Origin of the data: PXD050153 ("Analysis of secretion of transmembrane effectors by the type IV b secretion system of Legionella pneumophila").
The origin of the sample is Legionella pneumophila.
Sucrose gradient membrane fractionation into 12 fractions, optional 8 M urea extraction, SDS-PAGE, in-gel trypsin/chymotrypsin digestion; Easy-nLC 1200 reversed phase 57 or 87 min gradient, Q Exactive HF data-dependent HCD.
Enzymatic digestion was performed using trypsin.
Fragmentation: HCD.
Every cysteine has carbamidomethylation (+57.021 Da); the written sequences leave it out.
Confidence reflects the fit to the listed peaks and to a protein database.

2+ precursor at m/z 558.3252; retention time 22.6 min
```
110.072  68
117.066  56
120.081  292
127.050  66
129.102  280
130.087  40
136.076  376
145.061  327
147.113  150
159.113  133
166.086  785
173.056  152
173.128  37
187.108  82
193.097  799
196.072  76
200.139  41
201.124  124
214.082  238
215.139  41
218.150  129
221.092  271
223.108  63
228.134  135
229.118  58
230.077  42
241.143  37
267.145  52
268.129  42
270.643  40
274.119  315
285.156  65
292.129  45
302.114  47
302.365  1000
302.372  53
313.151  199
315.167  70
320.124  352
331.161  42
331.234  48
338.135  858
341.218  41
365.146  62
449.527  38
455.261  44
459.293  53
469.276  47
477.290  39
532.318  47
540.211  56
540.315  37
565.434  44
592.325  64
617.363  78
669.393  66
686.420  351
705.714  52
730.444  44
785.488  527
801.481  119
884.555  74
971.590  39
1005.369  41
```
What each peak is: 147.113: y1+ +K | 218.150: y2+ +A | 331.234: y3+ +L | 459.293: y4+ +Q | 686.420: y6+ +QV | 785.488: y7+ +V | 884.555: y8+ +V | 971.590: y9+ +S | 145.061: b2+ +GS | 331.161: b4+ +SV | 129.102: y1-H2O+ | 130.087: y1-NH3+ | 200.139: y2-H2O+ | 201.124: y2-NH3+ | 669.393: y6-NH3+ | 477.290: y9-H2O++ | 127.050: b2-H2O+ | 214.082: b3-H2O+ | 313.151: b4-H2O+ | 117.066: a2+ | 341.218: int VQL | 455.261: int VQVQ | 469.276: int QVQL
Call: GSSVVQVQLAK (prob. 99%)
Molecular formula: C48H86N14O16
Matched intensity: 30%
Cleavages seen: 8 of 10
Order not fixed by the main ion series: G1-S2, Q6-V7
Likely co-fragmented peptide: NSLAISGGAVVK [z=2] - 315.167: b3+ | 617.363: y7+ | 730.444: y8+ | 801.481: y9+